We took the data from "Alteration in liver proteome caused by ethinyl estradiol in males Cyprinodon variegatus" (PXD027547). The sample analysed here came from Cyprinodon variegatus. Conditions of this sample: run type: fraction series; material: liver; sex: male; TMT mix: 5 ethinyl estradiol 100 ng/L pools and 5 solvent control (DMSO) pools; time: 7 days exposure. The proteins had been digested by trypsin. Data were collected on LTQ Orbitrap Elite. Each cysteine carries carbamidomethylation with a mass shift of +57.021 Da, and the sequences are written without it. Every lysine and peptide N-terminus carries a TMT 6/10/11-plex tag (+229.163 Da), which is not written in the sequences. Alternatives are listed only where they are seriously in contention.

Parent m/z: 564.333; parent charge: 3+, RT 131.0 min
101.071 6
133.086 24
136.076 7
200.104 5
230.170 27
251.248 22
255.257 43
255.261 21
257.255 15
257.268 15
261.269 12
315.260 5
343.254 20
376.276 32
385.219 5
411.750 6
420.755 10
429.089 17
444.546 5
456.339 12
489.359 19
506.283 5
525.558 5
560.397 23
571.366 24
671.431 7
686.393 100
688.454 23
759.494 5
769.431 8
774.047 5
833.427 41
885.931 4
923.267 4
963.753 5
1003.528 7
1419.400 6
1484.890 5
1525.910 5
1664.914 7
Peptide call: LIDDM(+15.99)VAQALK, probability 0.99
PTMs: oxidation on M5
Elemental formula: C69[13C]8H133N15[15N]2O22S
Theoretical neutral mass: 1689.9741 Da
Share of listed intensity explained: 59%
Bonds covered: 10 of 10
Source protein: Isocitrate dehydrogenase [NADP] (A0A3Q2C9H4)
Position in protein: 249-259
Order not shown by the fragments: none
Peak labels: immonium Q at 101.071; int(AQ) at 200.104; whole tag at 230.170; a1+ at 315.260; b1+ at 343.254; y1+ at 376.276; b2+ at 456.339; y2+ at 489.359; y3+ at 560.397; b3+ at 571.366; y4-NH3+ at 671.431; b4+ at 686.393; y4+ at 688.454; y5+ at 759.494; b5-CH4SO+ at 769.431; b5+ at 833.427; b7+ at 1003.528